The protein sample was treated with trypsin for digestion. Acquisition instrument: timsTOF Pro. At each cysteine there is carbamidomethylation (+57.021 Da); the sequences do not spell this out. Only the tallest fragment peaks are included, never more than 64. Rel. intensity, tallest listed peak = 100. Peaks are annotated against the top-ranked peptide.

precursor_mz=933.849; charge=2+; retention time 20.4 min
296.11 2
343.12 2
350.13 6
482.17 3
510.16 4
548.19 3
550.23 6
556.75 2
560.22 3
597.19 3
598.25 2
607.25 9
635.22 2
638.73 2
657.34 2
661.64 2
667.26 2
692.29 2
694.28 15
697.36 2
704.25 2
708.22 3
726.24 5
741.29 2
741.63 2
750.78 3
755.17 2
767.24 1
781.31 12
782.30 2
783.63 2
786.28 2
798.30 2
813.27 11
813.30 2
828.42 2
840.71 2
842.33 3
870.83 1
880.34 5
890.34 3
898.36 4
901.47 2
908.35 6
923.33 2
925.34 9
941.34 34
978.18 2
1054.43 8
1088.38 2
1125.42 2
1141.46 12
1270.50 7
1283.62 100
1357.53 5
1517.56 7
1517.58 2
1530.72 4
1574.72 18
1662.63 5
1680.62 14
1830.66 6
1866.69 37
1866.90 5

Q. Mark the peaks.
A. y4 (550.23); y5 (607.25); y6 (694.28); y7 (781.31); y8 (941.34); y9 (1054.43); y10 (1141.46); y11 (1270.50); y12 (1357.53); y13 (1517.56); y14 (1680.62); b3 (350.13); b4 (510.16); b5 (597.19); b6 (726.24); b7 (813.27); y8-H2O (923.33); y13-NH3^2+ (750.78); b6-H2O (708.22); b8-H2O (908.35); a4 (482.17); prec (1866.69)

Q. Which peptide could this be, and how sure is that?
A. GEYCSESICSSGCNEK
Estimated probability: 99%

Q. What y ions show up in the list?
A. y4, y5, y6, y7, y8, y9, y10, y11, y12, y13 and y14.